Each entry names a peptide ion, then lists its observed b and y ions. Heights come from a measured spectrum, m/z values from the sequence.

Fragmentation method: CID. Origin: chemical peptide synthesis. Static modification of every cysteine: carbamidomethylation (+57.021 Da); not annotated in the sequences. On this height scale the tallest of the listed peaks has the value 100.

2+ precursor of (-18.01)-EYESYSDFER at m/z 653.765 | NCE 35
275.103 9 b2
304.162 11 y2
404.145 17 b3
451.230 100 y3
452.196 21 y7 2+
491.177 20 b4
516.717 8 y8 2+
566.257 31 y4
598.249 3 y9 2+
741.273 17 b6
816.352 32 y6
856.300 6 b7
903.384 28 y7
1003.368 11 b8
1032.427 1 y8
1132.411 15 b9

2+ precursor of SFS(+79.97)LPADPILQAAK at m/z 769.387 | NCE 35
235.108 3 b2
289.187 1 y3
402.106 2 b3
417.246 40 y4
512.295 11 y10 2+
515.190 1 b4
530.330 4 y5
568.837 2 y11 2+
612.243 1 b5
652.336 2 y12 2+
683.280 2 b6
725.871 2 y13 2+
740.466 27 y7
798.307 3 b7
855.493 4 y8
926.531 3 y9
1023.583 100 y10
1136.667 2 y11
1249.586 1 b11
1303.666 1 y12

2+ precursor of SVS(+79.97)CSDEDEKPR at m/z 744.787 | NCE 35
272.172 43 y2
354.106 3 b3
400.267 51 y3
488.223 2 y8 2+
514.137 1 b4
529.309 93 y4
568.238 100 y9 2+
601.169 4 b5
644.336 29 y5
651.737 82 y10 2+
657.731 7 b11 2+
701.271 9 y11 2+
716.196 17 b6
773.379 32 y6
845.238 6 b7
888.406 10 y7
960.265 27 b8
975.438 24 y8
1089.308 5 b9
1135.468 30 y9
1217.403 14 b10
1302.467 3 y10

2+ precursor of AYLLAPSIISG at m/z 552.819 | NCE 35
163.071 2 y2
235.108 2 b2
276.155 2 y3
348.192 14 b3
389.239 2 y4
461.276 27 b4
476.271 6 y5
532.313 93 b5
573.324 100 y6
629.366 2 b6
644.361 40 y7
716.398 1 b7
757.445 3 y8
829.482 5 b8
870.529 3 y9
942.566 18 b9

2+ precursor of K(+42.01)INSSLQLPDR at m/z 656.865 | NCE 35
284.197 12 b2
290.146 1 y2
387.199 100 y3
398.240 7 b3
485.272 5 b4
500.283 41 y4
572.304 4 b5
628.341 28 y5
685.388 5 b6
741.425 15 y6
813.446 23 b7
828.457 12 y7
915.489 14 y8
926.531 56 b8
1029.532 52 y9
1138.610 2 b10
1142.616 1 y10